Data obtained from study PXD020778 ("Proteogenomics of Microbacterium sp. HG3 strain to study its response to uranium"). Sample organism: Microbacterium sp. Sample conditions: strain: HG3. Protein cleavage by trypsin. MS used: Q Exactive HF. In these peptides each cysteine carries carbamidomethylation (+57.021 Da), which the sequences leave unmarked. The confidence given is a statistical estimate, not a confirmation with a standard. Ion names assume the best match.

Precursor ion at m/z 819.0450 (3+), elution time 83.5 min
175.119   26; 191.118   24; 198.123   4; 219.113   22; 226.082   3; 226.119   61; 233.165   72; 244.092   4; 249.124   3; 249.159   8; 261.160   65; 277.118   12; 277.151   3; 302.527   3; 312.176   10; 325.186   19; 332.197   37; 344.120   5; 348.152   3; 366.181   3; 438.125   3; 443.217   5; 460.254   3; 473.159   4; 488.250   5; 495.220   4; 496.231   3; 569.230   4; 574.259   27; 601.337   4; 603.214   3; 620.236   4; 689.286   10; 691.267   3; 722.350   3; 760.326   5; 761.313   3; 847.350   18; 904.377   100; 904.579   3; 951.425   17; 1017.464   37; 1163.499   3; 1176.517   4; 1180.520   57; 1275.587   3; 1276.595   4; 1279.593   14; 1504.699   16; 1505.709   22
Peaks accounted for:
175.119  y1
191.118  internal FA-CO
198.123  internal PQ-CO
219.113  internal FA
226.082  internal EN-H2O
226.119  internal PQ
233.165  a2
244.092  internal EN
249.124  internal FE-CO
261.160  b2
277.118  internal FE
312.176  y2
325.186  internal PQV
332.197  b3
344.120  internal NGGD
366.181  internal FAF
443.217  y3
488.250  internal PQVY
495.220  internal FAFE
574.259  y4
601.337  internal PQVYI
689.286  y5
722.350  b6
760.326  y6
847.350  y7
904.377  y8
951.425  b9
1017.464  y9
1163.499  y10-NH3
1176.517  b11
1180.520  y10
1275.587  b12
1276.595  b12 isotope
1279.593  y11
1504.699  y13
1505.709  y13 isotope
Likeliest peptide: IFAFENGGDPQVYIGSADMMHR (confidence 99%)
Molecular formula: C108H159N29O33S2
Explained intensity: 94%
Bonds covered: 15 of 21
Precursor neutral mass: 2454.113 Da